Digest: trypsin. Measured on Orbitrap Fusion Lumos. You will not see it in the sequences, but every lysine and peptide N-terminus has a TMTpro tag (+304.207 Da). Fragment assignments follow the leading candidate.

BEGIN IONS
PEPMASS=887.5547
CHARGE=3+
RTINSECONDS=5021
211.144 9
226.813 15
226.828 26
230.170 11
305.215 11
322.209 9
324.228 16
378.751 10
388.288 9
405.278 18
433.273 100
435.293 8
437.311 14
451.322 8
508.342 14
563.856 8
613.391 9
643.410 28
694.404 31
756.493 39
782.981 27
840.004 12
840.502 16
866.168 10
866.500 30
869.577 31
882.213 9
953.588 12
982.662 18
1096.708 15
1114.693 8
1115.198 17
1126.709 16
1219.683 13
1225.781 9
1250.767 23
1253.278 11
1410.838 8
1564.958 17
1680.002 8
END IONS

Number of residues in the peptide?
Number of residues: 16.

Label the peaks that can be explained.
y(1) +K (451.32); y(2) +G (508.34); y(4) +GE (694.40); y(5) +K (1126.71); y(5)(2+) (563.86); y(6) +V (1225.78); y(6)(2+) (613.39); y(9) +PEI (1564.96); y(9)(2+) (782.98); y(10)(2+) +N (840.00); y(15)(2+) (1114.69); b(1) +Q (433.27); b(3) +PL (643.41); b(4) +I (756.49); b(5) +L (869.58); b(6) +I (982.66); b(7) +N (1096.71); a(1) (405.28); PL internal (211.14); PLI internal (324.23); PLIL internal (437.31); whole tag (305.22); y(10)(2+) isotope (840.50); y(15)(2+) isotope (1115.20)

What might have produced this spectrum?
QPLILINPEIVKGEGK, 99%

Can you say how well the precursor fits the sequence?
The calculated m/z is 887.5559, so the error is -1.3 ppm.

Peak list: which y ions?
y1, y2, y4, y5, y6, y9, y10 and y15.

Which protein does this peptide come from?
Peptide deformylase (def, Q6MJL6), residues 86 to 101.

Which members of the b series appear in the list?
b1, b3, b4, b5, b6 and b7.